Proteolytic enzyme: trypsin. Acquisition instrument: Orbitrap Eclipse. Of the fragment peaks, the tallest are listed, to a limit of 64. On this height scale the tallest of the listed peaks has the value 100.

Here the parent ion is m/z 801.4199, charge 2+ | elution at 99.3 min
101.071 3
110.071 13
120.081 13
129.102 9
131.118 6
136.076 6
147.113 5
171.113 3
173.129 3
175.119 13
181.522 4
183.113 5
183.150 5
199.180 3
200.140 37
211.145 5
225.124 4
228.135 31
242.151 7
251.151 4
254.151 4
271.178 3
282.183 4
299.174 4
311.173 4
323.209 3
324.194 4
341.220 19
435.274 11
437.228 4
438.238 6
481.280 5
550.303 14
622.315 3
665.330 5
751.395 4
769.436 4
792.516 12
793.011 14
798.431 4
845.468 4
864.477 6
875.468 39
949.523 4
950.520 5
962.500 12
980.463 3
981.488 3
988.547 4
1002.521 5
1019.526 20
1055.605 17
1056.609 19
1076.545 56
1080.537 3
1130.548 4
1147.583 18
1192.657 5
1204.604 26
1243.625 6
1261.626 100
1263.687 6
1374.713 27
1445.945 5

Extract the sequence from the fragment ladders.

For the precursor at m/z 801.4199 in charge state 2+, the neutral mass is 1600.825 Da.

y ladder as read from the C-terminus, with water plus a proton (19.018) as the base:
y1 175.119: +156.101 = R
y3 435.274: +260.155 = a gap that may be F + L/I (this step gives no order)
y4 550.303: +115.029 = D
y5 665.330: +115.027 = D
y7 875.468: +210.138 = a gap that may be L/I + P (this step gives no order)
y8 962.500: +87.032 = S
y9 1019.526: +57.026 = G
y10 1076.545: +57.019 = G
y11 1147.583: +71.038 = A
y12 1204.604: +57.021 = G
y13 1261.626: +57.022 = G
y14 1374.713: +113.087 = L/I
MH+ exceeds the last y ion by 227.12, corresponding to a gap that may be A + R, or L/I + N, or Q + V (this step gives no order)

b series read N-terminus first; origin at a proton (1.007):
b2 228.135: +227.128 = a gap that may be A + R, or L/I + N, or Q + V (this step gives no order)
b3 341.220: +113.085 = L/I

These steps get as far as [227.128]LGGAGGS[210.138]DD[260.155]R, leaving the gaps open. Each L may be isoleucine.

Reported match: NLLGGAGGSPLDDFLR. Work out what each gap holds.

227.128: NL, 227.127 by calculation
210.138: PL, 210.137 by calculation
260.155: FL, 260.152 by calculation
Total: 1600.821 Da calculated, 1600.825 Da from the precursor.

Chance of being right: 99%
Assigned peaks: 175.119: y1 | 435.274: y3 | 550.303: y4 | 665.330: y5 | 875.468: y7 | 962.500: y8 | 1019.526: y9 | 1076.545: y10 | 1147.583: y11 | 1204.604: y12 | 1261.626: y13 | 1374.713: y14 | 228.135: b2 | 341.220: b3 | 271.178: y2-17 | 1130.548: y11-17 | 1243.625: y13-18 | 622.315: y13-18(2+) | 323.209: b3-18 | 324.194: b3-17 | 438.238: b5-17 | 200.140: a2 | 171.113: int(LG) | 183.150: int(PL-28) | 211.145: int(PL) | 299.174: int(LGGA) | 120.081: imm. F